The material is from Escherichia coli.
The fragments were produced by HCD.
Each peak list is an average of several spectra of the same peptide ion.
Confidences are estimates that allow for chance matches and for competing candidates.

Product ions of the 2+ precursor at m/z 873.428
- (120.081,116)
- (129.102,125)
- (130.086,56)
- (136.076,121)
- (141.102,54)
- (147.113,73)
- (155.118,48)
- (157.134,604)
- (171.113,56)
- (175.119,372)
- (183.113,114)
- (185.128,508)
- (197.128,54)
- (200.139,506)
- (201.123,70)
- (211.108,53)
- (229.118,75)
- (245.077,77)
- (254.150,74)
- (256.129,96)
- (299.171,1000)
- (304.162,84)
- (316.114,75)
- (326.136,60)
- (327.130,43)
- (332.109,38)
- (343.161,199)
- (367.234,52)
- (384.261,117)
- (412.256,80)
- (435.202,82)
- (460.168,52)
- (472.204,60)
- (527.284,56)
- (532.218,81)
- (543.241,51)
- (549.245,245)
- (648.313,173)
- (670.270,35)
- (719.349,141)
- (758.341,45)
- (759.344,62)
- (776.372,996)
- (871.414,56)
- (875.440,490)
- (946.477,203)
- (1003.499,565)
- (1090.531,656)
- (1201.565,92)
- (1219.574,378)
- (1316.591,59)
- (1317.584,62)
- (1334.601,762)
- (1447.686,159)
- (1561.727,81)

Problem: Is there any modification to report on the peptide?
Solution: Modifications to report: none.

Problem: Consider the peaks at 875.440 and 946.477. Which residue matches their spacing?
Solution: The two peaks differ by 71.037; this matches alanine (A), residue mass 71.037.

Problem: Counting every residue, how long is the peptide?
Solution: A total of 17 residues.

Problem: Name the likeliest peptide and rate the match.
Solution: AINIDESGAVGAVNMER, probability 0.99

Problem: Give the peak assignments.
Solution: 157.13 -> a2+ | 171.11 -> int AV | 175.12 -> y1+ | 185.13 -> b2+ | 201.12 -> int ID-CO | 229.12 -> int ID | 245.08 -> int DE | 299.17 -> b3+ | 304.16 -> y2+ | 332.11 -> int DES | 343.16 -> int NID | 384.26 -> a4+ | 412.26 -> b4+ | 435.20 -> y3+ | 472.20 -> int NIDE | 527.28 -> b5+ | 532.22 -> y4-NH3+ | 549.25 -> y4+ | 648.31 -> y5+ | 719.35 -> y6+ | 759.34 -> y7-NH3+ | 776.37 -> y7+ | 871.41 -> b9+ | 875.44 -> y8+ | 946.48 -> y9+ | 1003.50 -> y10+ | 1090.53 -> y11+ | 1201.57 -> y12-H2O+ | 1219.57 -> y12+ | 1316.59 -> y13-H2O+ | 1317.58 -> y13-NH3+ | 1334.60 -> y13+ | 1447.69 -> y14+ | 1561.73 -> y15+